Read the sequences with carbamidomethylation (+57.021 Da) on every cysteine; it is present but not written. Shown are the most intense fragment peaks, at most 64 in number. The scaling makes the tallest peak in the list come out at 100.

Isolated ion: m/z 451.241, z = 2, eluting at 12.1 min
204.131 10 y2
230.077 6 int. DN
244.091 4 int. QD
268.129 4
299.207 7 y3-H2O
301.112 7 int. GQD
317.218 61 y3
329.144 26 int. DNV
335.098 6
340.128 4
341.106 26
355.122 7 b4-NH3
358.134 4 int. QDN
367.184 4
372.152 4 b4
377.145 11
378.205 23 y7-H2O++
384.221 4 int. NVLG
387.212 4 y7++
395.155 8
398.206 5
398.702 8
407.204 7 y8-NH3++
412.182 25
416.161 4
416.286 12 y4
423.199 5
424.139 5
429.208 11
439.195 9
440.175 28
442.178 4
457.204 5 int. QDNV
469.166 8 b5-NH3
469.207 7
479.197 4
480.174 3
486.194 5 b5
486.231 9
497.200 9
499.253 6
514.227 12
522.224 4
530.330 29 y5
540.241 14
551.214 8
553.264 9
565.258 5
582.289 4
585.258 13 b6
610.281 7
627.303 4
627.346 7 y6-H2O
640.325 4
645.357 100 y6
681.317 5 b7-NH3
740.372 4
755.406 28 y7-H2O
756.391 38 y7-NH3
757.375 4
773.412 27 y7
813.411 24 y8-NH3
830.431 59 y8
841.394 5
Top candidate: AGQDNVLGK
Chance of being right: 0.99
Modifications: none
Chemical formula: C37H64N12O14
Calculated mass: 900.4665 Da
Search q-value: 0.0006
Source protein: cytochrome-c oxidase (SAMN05444388_101275, A0A1M6RCL9)
Order taken from the database: G8-K9

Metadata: Organism of origin: Flavobacterium johnsoniae. The protease used was trypsin. What were the spectra measured on? timsTOF Pro.